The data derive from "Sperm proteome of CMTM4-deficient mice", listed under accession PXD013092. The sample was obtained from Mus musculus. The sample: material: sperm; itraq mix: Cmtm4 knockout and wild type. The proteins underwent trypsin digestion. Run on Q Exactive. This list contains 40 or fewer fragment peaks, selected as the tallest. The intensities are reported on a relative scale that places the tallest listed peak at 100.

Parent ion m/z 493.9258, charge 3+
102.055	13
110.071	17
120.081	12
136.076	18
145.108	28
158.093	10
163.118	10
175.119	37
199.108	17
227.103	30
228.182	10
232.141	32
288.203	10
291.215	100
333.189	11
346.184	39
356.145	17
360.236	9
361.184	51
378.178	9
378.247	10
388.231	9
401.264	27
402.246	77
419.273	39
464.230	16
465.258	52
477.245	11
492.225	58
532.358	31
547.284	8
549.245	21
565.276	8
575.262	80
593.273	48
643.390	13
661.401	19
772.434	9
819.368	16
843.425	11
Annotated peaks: 102.055 [Imm-E]; 145.108 [intact tag]; 199.108 [internal TP]; 227.103 [internal PE]; 232.141 [b1]; 291.215 [y1]; 333.189 [a2]; 356.145 [internal PEE]; 361.184 [b2]; 401.264 [y2-H2O]; 402.246 [y2-NH3]; 419.273 [y2]; 464.230 [a3]; 492.225 [b3]; 532.358 [y3]; 565.276 [a4]; 575.262 [b4-H2O]; 593.273 [b4]; 643.390 [y4-H2O]; 661.401 [y4]; 772.434 [y5-H2O]; 819.368 [b6]
Top candidate: [iTRAQ4plex]-SEMTPEELQK[iTRAQ4plex]
ID confidence: almost certain
Mods: an iTRAQ 4-plex tag on the N-terminus and an iTRAQ 4-plex tag on K10
Formula: C57[13C]6H106N14[15N]2O22S
Theoretical neutral mass: 1478.7530 Da
Mass error: +1.7 ppm
Explained intensity: 71%
Protein match: Small nuclear ribonucleoprotein Sm D2 (Snrpd2, P62317)
Location: 9-18
Protein's organism: Mus musculus
Precursor neutral mass: 1478.756 Da
Residues whose order the peaks leave open: P5-E6